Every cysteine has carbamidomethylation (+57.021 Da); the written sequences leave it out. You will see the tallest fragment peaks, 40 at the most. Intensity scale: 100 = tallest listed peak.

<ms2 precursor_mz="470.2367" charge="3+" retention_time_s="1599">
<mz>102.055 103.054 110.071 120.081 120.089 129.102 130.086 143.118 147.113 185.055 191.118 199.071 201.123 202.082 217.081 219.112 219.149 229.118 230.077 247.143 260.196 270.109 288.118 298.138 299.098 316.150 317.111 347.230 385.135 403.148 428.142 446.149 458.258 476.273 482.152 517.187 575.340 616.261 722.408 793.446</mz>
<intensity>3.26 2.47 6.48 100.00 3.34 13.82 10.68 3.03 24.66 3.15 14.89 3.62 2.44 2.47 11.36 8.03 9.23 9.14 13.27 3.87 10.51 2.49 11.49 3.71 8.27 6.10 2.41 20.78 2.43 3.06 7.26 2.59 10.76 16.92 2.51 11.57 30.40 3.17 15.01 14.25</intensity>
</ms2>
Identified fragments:
147.113  y1+ +K
260.196  y2+ +L
347.230  y3+ +S
476.273  y4+ +E
575.340  y5+ +V
722.408  y6+ +F
793.446  y7+ +A
230.077  b2+ +ND
317.111  b3+ +S
446.149  b4+ +E
517.187  b5+ +A
616.261  b6+ +V
129.102  y1-H2O+
130.086  y1-NH3+
458.258  y4-H2O+
299.098  b3-H2O+
428.142  b4-H2O+
202.082  a2+
191.118  int(AF-CO)
199.071  int(SE-H2O)
201.123  int(SL)
217.081  int(SE)
219.112  int(AF)
219.149  int(FV-CO)
229.118  int(VE)
247.143  int(FV)
270.109  int(SEA-H2O)
288.118  int(SEA)
298.138  int(VES-H2O)
316.150  int(VES)
403.148  int(DSEA)
102.055  E immonium
120.081  F immonium
Match: NDSEAVAFVESLK
Estimated probability: 99%
Formula: C61H97N15O23
Share of listed intensity explained: 95%
Cleavages seen: 11 of 12
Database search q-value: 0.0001
From protein: Cystathionine gamma-synthase (metB, P56069)
Protein positions: 303-315
Measured neutral mass: 1407.688 Da
Order not shown by the fragments: N1-D2

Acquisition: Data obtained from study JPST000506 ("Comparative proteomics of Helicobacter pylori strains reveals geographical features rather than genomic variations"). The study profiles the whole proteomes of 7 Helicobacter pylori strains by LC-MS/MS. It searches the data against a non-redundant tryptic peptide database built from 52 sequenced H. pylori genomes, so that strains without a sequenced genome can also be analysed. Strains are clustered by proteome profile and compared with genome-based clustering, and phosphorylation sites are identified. The sample: organism: Helicobacter pylori. The digesting enzyme was trypsin.